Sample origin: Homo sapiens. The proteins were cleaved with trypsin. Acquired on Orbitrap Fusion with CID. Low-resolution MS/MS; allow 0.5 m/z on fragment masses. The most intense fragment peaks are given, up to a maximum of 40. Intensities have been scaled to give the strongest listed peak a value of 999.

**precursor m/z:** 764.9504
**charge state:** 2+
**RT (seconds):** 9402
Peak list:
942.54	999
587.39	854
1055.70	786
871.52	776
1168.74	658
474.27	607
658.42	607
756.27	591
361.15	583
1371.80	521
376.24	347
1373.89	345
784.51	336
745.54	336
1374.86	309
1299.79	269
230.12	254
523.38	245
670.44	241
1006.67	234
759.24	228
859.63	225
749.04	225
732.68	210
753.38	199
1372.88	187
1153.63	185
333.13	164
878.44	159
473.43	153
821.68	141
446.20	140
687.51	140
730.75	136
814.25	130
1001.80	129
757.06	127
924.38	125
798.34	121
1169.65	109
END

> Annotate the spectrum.
- y1 +K[TMT6plex], 376.24
- y2 +F, 523.38
- y3 +F, 670.44
- y4 +N, 784.51
- y5 +S, 871.52
- y6 +A, 942.54
- y7 +L, 1055.70
- y8 +I, 1168.74
- b1 +[TMT6plex]-M, 361.15
- b2 +I, 474.27
- b3 +L, 587.39
- b4 +A, 658.42
- b5 +S, 745.54
- b6 +N, 859.63
- b7 +F, 1006.67
- b8 +F, 1153.63
- a1, 333.13
- a2, 446.20
- p-H2O(2+), 756.27
- y8 M+1, 1169.65

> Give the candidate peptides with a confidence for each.
[TMT6plex]-MILASNFFK[TMT6plex] (99%)

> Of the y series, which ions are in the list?
y1, y2, y3, y4, y5, y6, y7 and y8.

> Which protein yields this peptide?
Cytosolic 10-formyltetrahydrofolate dehydrogenase (ALDH1L1, O75891), residues 299 to 307.

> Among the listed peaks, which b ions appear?
b1, b2, b3, b4, b5, b6, b7 and b8.

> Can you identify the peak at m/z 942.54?
At m/z 942.54 the ion is y6, which denotes the last 6 residues (ASNFFK), charge 1+.